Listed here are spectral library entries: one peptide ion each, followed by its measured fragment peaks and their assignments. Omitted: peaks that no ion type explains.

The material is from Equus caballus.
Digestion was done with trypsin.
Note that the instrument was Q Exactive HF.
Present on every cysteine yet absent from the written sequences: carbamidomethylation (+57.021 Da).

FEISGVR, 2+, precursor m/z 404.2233
157.097 / 3% internal-GV;
157.109 / 3% y_1-18;
158.093 / 14% y_1-17;
173.129 / 6% internal-IS-28;
175.120 / 43% y_1;
201.124 / 3% internal-IS;
240.135 / 5% internal-ISG-18;
244.130 / 7% internal-SGV;
249.124 / 84% a_2;
257.161 / 8% y_2-17;
258.146 / 3% internal-ISG;
274.187 / 1% y_2;
277.119 / 29% b_2;
314.182 / 11% y_3-17;
331.209 / 14% y_3;
401.216 / 12% y_4-17;
418.242 / 63% y_4;
513.315 / 6% y_5-18;
514.300 / 2% y_5-17;
531.326 / 100% y_5;
642.358 / 11% y_6-18;
660.369 / 32% y_6
Posterior probability: 0.99

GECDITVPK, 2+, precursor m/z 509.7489
130.087 / 18% y_1-17;
133.043 / 33% imm(C(cam));
147.113 / 28% y_1;
159.077 / 45% a_2;
187.072 / 22% b_2;
226.156 / 17% y_2-18;
244.166 / 100% y_2;
312.156 / 11% internal-DIT-18;
330.166 / 6% internal-DIT;
343.234 / 6% y_3;
389.149 / 10% internal-CDI;
444.282 / 9% y_4;
490.197 / 8% internal-CDIT;
557.367 / 7% y_5;
672.393 / 7% y_6;
832.425 / 6% y_7
Posterior probability: 0.99

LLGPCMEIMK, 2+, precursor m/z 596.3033
130.086 / 24% y_1-17;
133.043 / 7% imm(C(cam));
147.114 / 33% y_1;
199.181 / 100% a_2;
227.176 / 21% b_2;
278.154 / 23% y_2;
315.113 / 30% internal-GPC;
391.238 / 8% y_3;
421.121 / 11% internal-CME;
454.705 / 7% y_7^2+;
518.175 / 17% internal-PCME;
520.283 / 7% y_4;
651.320 / 10% y_5;
811.353 / 38% y_6;
908.407 / 10% y_7;
965.424 / 33% y_8
Posterior probability: 0.99

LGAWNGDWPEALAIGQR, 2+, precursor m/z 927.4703
143.118 / 5% a_2;
159.092 / 82% imm(W);
171.113 / 10% b_2;
175.120 / 34% y_1;
227.104 / 5% internal-PE;
242.151 / 6% b_3;
298.140 / 13% internal-PEA;
360.199 / 12% y_3;
473.285 / 7% y_4;
544.321 / 8% y_5;
582.273 / 7% b_6-17;
657.404 / 7% y_6;
728.444 / 20% y_7;
857.489 / 8% y_8;
954.539 / 100% y_9;
1140.626 / 50% y_10;
1426.698 / 21% y_13
Posterior probability: 0.99